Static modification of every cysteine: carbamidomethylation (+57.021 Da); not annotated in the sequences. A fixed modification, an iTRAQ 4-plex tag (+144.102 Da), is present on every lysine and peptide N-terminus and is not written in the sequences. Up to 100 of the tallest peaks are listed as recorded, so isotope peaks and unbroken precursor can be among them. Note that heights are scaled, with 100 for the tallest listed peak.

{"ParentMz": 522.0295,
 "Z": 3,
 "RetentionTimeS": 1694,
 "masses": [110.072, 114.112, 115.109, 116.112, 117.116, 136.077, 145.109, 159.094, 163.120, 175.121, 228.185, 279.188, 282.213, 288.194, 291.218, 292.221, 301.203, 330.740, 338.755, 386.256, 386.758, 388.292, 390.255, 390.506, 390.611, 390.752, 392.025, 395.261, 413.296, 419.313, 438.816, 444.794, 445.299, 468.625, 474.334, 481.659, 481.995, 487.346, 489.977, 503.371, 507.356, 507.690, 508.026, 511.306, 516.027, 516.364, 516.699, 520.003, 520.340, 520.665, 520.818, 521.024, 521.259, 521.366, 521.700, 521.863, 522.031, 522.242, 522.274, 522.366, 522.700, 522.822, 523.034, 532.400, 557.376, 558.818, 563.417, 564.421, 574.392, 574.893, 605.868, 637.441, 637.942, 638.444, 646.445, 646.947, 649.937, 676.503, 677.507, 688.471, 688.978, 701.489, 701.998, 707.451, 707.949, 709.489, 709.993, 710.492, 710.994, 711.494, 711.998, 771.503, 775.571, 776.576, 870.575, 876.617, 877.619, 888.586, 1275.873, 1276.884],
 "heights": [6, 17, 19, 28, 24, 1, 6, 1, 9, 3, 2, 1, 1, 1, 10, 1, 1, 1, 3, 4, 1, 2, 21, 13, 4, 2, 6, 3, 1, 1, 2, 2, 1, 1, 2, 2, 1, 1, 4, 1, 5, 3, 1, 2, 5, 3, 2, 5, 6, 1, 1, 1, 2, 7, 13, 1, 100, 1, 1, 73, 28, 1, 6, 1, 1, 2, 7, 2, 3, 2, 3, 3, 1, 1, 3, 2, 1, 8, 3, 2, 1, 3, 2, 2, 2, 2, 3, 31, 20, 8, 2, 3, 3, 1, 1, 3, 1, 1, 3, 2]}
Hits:
- KGTLTVLKK	good, 90%
Modifications: only the fixed ones | Formula: C61[13C]12H134N16[15N]4O16 | Precursor error: +6.1 ppm | Backbone bonds with an ion: 8 of 8 | Taxon: Homo sapiens | Precursor neutral mass: 1563.067 Da
What each peak is:
* 522.031 = precursor+++
* 522.366 = precursor+++ 13C
* 522.700 = precursor+++ 13C2
* 116.112 = reporter ion
* 117.116 = reporter ion
* 115.109 = reporter ion
* 114.112 = reporter ion
* 291.218 = y1
* 676.503 = y3
* 563.417 = y2
* 523.034 = precursor+++ 13C3
* 145.109 = cleaved tag
* 516.027 = precursor-H2O+++
* 386.256 = b5-H2O++
* 771.503 = b5-H2O
* 574.392 = y8++
* 775.571 = y4
* 395.261 = b5++
* 516.364 = precursor-H2O+++ 13C
* 677.507 = y3 13C
* 637.441 = b8++
* 338.755 = y3++
* 876.617 = y5
* 688.471 = b4
* 444.794 = b6++
* 574.893 = y8++ 13C
* 438.816 = y5++
* 564.421 = y2 13C
* 474.334 = b2
* 388.292 = y4++
* 516.699 = precursor-H2O+++ 13C2
* 637.942 = b8++ 13C
* 288.194 = b3++
* 557.376 = b3-H2O
* 877.619 = y5 13C
* 279.188 = b3-H2O++
* 638.444 = b8++ 13C2
* 888.586 = b6
* 292.221 = y1 13C
* 445.299 = b6++ 13C
* 776.576 = y4 13C
* 282.213 = y2++
* 870.575 = b6-H2O
* 386.758 = b5-H2O++ 13C

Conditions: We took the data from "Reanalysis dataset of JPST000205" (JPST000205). Sample source (organism): Homo sapiens. Conditions of this sample: strain: HCT116; material: cells; health: colorectal cancer; itraq mix: metastatic clone (116, 117) vs non-metastatic parent clone (114, 115). Peptides were produced with trypsin as the protease. Mass spectrometer: LTQ Orbitrap Velos.